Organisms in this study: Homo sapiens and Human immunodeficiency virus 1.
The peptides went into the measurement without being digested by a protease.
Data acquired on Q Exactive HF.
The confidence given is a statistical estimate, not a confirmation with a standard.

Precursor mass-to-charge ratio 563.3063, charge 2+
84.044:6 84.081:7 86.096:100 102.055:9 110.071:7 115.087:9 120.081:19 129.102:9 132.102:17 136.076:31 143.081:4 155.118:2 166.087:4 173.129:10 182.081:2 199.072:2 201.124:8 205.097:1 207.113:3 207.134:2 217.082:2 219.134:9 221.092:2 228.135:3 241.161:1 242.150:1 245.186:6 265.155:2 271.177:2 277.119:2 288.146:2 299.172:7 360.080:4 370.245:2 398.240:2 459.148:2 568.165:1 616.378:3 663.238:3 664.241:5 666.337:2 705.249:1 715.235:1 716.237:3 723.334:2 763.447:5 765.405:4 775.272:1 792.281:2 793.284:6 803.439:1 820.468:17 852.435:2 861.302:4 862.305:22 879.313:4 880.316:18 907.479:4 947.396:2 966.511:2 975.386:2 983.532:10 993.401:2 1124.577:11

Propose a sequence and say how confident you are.
  AAYGFRLQSL: 0.99

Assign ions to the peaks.
m/z 84.044: imm(Q-NH3)
m/z 86.096: imm(L/I)
m/z 115.087: a2
m/z 120.081: imm(F)
m/z 132.102: y1
m/z 136.076: imm(Y)
m/z 143.081: b2
m/z 201.124: y2-H2O
m/z 205.097: GF internal
m/z 219.134: y2
m/z 221.092: YG internal
m/z 242.150: LQ internal
m/z 616.378: y5
m/z 666.337: b6
m/z 763.447: y6
m/z 803.439: y7-NH3
m/z 820.468: y7
m/z 907.479: b8
m/z 966.511: y8-NH3
m/z 983.532: y8

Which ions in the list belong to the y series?
y1, y2, y5, y6, y7 and y8.

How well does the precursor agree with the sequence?
+0.2 ppm, based on a calculated m/z of 563.3062.